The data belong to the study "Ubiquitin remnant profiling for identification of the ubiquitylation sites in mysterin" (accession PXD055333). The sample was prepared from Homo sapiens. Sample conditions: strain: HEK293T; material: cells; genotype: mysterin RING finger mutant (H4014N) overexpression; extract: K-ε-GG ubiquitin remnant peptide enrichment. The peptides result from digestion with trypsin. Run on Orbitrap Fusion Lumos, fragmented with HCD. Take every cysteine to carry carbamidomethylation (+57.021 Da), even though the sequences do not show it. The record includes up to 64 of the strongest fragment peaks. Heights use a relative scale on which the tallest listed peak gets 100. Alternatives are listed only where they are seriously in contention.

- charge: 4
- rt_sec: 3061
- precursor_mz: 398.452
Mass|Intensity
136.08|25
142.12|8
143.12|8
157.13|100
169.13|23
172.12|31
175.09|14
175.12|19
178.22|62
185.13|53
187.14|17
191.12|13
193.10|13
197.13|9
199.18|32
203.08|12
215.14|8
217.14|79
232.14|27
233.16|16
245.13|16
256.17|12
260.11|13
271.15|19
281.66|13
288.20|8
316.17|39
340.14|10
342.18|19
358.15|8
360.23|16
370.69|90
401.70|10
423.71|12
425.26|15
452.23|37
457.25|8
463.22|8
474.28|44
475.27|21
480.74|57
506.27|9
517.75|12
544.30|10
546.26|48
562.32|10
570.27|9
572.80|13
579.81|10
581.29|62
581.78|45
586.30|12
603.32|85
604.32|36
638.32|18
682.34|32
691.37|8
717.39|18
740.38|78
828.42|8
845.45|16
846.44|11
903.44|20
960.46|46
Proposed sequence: ALMLAMGYHEK[GG]GR
Confidence in the match: confident
Modified residues: a diglycine remnant of ubiquitin on K11 | Formula: C68H111N21O19S2 | Matched intensity: 59% | Source protein: NEDD8 ultimate buster 1 (NUB1, Q9Y5A7) | Protein positions: 232-244 | Species: Homo sapiens | Observed mass: 1589.779 Da | Order taken from the database: A1-L2
Ions assigned: {"y1": 175.12, "y2": 232.14, "y3": 474.28, "y4": 603.32, "y5": 740.38, "y5^2": 370.69, "y6": 903.44, "y6^2": 452.23, "y7": 960.46, "y7^2": 480.74, "y8^2": 546.26, "y9^2": 581.78, "y10^2": 638.32, "b2": 185.13, "b3": 316.17, "y3-17": 457.25, "a2": 157.13, "internal-AM-28": 175.09, "internal-AM": 203.08, "internal-LM-28": 217.14, "internal-LM": 245.13, "internal-AMG": 260.11, "internal-GYH": 358.15, "imm(Y)": 136.08}